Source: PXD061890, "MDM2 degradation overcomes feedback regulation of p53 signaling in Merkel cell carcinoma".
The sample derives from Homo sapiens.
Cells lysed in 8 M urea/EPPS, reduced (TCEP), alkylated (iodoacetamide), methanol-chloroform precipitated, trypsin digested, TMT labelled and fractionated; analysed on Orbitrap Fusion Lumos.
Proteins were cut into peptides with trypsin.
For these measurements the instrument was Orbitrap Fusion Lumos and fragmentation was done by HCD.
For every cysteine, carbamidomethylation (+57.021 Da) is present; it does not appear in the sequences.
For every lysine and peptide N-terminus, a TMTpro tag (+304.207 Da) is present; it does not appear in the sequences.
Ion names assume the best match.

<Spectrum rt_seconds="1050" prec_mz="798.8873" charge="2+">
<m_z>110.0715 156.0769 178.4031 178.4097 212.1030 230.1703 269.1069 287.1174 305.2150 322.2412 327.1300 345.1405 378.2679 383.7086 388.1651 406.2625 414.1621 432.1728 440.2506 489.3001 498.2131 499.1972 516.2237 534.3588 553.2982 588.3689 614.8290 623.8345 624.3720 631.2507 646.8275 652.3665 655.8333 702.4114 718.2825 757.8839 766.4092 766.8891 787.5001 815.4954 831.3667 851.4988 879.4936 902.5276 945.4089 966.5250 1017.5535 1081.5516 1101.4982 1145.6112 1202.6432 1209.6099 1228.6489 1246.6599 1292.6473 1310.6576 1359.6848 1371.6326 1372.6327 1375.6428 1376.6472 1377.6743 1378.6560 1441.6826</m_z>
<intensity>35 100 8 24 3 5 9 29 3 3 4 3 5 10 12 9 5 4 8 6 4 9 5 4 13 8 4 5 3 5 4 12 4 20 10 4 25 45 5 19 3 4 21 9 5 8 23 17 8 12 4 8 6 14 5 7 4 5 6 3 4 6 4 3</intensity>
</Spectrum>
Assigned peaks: [(156.0769, "y1 +H"), (287.1174, "y2 +M"), (388.1651, "y3 +T"), (516.2237, "y4 +Q"), (631.2507, "y5 +D"), (718.2825, "y6 +S"), (831.3667, "y7 +I"), (945.4089, "y8 +N"), (406.2625, "b1 +T"), (553.2982, "b2 +M(+15.99)"), (652.3665, "b3 +V"), (766.4092, "b4 +N"), (879.4936, "b5 +I"), (966.5250, "b6 +S"), (1081.5516, "b7 +D"), (1209.6099, "b8 +Q"), (1310.6576, "b9 +T"), (269.1069, "y2-H2O"), (498.2131, "y4-H2O"), (499.1972, "y4-NH3"), (489.3001, "b2-CH4SO"), (588.3689, "b3-CH4SO"), (702.4114, "b4-CH4SO"), (815.4954, "b5-CH4SO"), (902.5276, "b6-CH4SO"), (1017.5535, "b7-CH4SO"), (1145.6112, "b8-CH4SO"), (1246.6599, "b9-CH4SO"), (1292.6473, "b9-H2O"), (378.2679, "a1"), (624.3720, "a3"), (851.4988, "a5"), (766.8891, "precursor-CH4SO++"), (327.1300, "DQT-H2O internal"), (345.1405, "DQT internal"), (432.1728, "SDQT internal"), (110.0715, "Imm-H"), (305.2150, "whole tag")]
Potential peptides:
1) TM(+15.99)VNISDQTMH	99%
Modifications: oxidation on M2
Theoretical neutral mass: 1595.7608 Da
Bonds covered: 10 of 10
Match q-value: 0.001
Protein match: Pleckstrin homology domain-containing family A member 5 (PLEKHA5, Q9HAU0)
Observed mass: 1595.760 Da
Termini: one end was not made by the enzyme